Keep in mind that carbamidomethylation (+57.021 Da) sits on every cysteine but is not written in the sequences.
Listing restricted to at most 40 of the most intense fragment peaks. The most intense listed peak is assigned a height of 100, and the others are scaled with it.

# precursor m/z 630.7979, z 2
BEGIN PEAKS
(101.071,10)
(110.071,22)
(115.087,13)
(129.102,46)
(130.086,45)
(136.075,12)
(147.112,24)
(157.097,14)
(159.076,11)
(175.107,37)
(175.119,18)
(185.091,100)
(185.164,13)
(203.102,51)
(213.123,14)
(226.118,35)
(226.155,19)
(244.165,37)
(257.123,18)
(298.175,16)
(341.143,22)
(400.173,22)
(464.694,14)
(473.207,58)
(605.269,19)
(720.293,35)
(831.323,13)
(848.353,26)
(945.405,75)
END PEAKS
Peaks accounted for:
| m/z | ion |
|---|---|
| 101.071 | Imm-Q |
| 129.102 | y1-H2O |
| 130.086 | y1-NH3 |
| 147.112 | y1 |
| 175.107 | a2 |
| 185.091 | b2-H2O |
| 203.102 | b2 |
| 226.118 | int(PQ) |
| 226.155 | y2-H2O |
| 244.165 | y2 |
| 298.175 | b3-H2O |
| 341.143 | int(PQD) |
| 464.694 | y8-NH3²⁺ |
| 473.207 | y8²⁺ |
| 605.269 | y5 |
| 720.293 | y6 |
| 831.323 | y7-NH3 |
| 848.353 | y7 |
| 945.405 | y8 |
Best match: TTLPQDCSNPK, 0.99
Elemental formula: C51H85N15O20S
Theoretical neutral mass: 1259.5816 Da
Share of listed intensity explained: 81%
Bonds covered: 7 of 10
Protein match: Beta-galactosidase (Glb1, A6I3N5)
Location: 421-431
Species: Rattus norvegicus
Order not shown by the fragments: C7-N9

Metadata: The sample material stems from Rattus norvegicus. Sample details: method: nanoLC-MS/MS, data-dependent acquisition, label-free. The peptides come from proteins digested with trypsin.